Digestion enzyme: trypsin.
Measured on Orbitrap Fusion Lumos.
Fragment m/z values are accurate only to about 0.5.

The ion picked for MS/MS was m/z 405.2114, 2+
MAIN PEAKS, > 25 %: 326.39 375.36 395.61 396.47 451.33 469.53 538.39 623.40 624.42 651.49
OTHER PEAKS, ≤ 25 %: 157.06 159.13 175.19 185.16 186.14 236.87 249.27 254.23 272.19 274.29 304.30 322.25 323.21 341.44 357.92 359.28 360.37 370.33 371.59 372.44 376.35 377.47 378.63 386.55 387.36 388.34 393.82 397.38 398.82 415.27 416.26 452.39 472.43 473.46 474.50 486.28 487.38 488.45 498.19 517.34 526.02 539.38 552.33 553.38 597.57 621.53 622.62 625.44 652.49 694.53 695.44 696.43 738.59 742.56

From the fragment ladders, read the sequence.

Precursor record: m/z 405.2114 | charge 2+ | neutral mass 808.408 Da.

The y series goes from the C-terminus, and its starting value is water plus a proton (19.018):
y1 175.19: +156.17 = R
y2 304.30: +129.11 = E
y3 451.33: +147.03 = F
y4 538.39: +87.06 = S
y5 651.49: +113.10 = L/I
Beyond the last y ion, up to the whole peptide (MH+): 157.93 = possibly A + S, or G + T

b ions read from the N-terminal end; the starting point is a proton (1.007):
b2 159.13: +158.12 = possibly A + S, or G + T
b3 272.19: +113.06 = L/I
b4 359.28: +87.09 = S
Remainder from the last b ion to MH+ minus water: 432.12 = an open gap

So far the sequence reads [158.12]LSFER, with masses in place of the unread parts. Read L as L or I.

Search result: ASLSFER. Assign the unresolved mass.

Gap 158.12 -> AS (158.069)
Total: 808.408 Da calculated, 808.408 Da from the precursor.

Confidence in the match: firm, 99%
Annotated peaks: 175.19 = y1; 304.30 = y2; 451.33 = y3; 538.39 = y4; 651.49 = y5; 326.39 = y5^2; 159.13 = b2; 272.19 = b3; 359.28 = b4; 254.23 = b3-H2O; 396.47 = prec-H2O^2; 360.37 = b4 isotope; 452.39 = y3 isotope; 539.38 = y4 isotope; 652.49 = y5 isotope